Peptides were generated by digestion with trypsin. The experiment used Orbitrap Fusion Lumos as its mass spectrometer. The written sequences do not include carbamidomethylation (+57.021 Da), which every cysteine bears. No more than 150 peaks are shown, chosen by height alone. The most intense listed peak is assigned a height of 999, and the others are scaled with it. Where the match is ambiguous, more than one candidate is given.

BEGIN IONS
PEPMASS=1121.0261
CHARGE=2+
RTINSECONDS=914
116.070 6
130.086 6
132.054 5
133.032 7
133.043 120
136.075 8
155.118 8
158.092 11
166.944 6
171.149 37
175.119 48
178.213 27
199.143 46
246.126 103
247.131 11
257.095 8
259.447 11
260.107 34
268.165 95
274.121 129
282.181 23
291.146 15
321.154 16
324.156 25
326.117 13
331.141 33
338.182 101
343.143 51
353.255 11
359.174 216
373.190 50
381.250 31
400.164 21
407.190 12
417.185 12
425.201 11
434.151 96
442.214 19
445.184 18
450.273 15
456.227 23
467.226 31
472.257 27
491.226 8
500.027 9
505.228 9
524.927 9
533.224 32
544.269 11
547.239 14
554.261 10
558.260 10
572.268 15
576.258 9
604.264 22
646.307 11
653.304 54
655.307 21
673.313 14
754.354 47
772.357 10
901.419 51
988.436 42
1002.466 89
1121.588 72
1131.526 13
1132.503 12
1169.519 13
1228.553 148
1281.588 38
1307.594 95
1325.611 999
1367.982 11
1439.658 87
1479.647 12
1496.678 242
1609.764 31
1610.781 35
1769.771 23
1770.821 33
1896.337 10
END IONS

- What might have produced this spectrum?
  - VVCICLGNPPETFTWEYR (confident)

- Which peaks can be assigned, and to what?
  175.119 y1, 338.182 y2, 467.226 y3, 653.304 y4, 754.354 y5, 901.419 y6, 1002.466 y7, 1228.553 y9, 1325.611 y10, 1439.658 y11, 1496.678 y12, 1609.764 y13, 199.143 b2, 359.174 b3, 472.257 b4, 158.092 y1-NH3, 321.154 y2-NH3, 1307.594 y10-H2O, 1479.647 y12-NH3, 171.149 a2, 246.126 internal CI-CO, 260.107 internal VC, 274.121 internal CI, 324.156 internal PPE, 331.141 internal CLG, 373.190 internal VCI, 425.201 internal PPET, 434.151 internal CIC, 445.184 internal CLGN, 533.224 internal VCIC, 547.239 internal CICL, 572.268 internal PPETF, 133.043 C(cam) immonium, 136.075 Y immonium, 247.131 internal CI-CO M+1, 1610.781 y13 M+1

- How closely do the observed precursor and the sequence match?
  -0.8 ppm, based on a calculated m/z of 1121.0270.

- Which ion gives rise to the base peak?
  Ion y10 is the peak at m/z 1325.611: the last 10 residues (PPETFTWEYR), charge 1+.

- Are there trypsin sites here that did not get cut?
  No missed sites.